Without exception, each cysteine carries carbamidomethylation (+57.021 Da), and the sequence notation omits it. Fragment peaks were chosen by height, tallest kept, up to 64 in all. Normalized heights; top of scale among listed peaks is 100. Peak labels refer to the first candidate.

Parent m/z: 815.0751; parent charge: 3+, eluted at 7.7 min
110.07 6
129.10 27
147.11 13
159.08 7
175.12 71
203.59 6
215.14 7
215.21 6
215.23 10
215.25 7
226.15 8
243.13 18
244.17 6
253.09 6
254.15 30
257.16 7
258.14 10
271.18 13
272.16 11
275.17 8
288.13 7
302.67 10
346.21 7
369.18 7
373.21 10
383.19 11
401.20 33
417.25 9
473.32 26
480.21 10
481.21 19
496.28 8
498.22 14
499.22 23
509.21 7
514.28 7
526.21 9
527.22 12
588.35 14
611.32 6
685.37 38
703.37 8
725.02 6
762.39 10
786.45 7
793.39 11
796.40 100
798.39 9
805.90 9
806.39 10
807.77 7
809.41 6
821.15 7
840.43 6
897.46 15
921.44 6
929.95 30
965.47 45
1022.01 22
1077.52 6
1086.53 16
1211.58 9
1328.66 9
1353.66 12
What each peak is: 175.12 is y1 +R, 473.32 is y4 +LGK, 588.35 is y5 +D, 703.37 is y6 +D, 840.43 is y7 +H, 897.46 is y8 +G, 1328.66 is y12, 793.39 is y14^2+ +KE, 929.95 is y17^2+ +GTD, 965.47 is y18^2+ +A, 1022.01 is y19^2+ +I, 1086.53 is y20^2+ +E, 762.39 is y21^3+ +I, 159.08 is b2 +GT, 272.16 is b3 +I, 401.20 is b4 +E, 514.28 is b5 +I, 685.37 is y6-H2O, 921.44 is y17-NH3^2+, 1077.52 is y20-H2O^2+, 254.15 is b3-H2O, 383.19 is b4-H2O, 496.28 is b5-H2O, 244.17 is a3, 373.21 is a4, 809.41 is precursor-NH3^3+, 215.14 is int(TI), 243.13 is int(IE), 253.09 is int(HD), 258.14 is int(KE), 110.07 is immonium H
Putative peptide: GTIEIAGTDKETTTQGHDDLGKR 0.99
Elemental formula: C100H167N31O40
Calculated monoisotopic mass: 2442.1987 Da
Precursor error: +2.0 ppm
Bonds covered: 13 of 22
Protein: Fructose-bisphosphate aldolase (LOC100825584, I1HUD0)
Neutral mass: 2442.203 Da
Order not fixed by the main ion series: G1-T2, G7-D9, K10-E11, T12-Q15, L20-K22

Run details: The sample was prepared from Brachypodium distachyon. enzyme=trypsin. Acquisition: HCD on Q Exactive HF.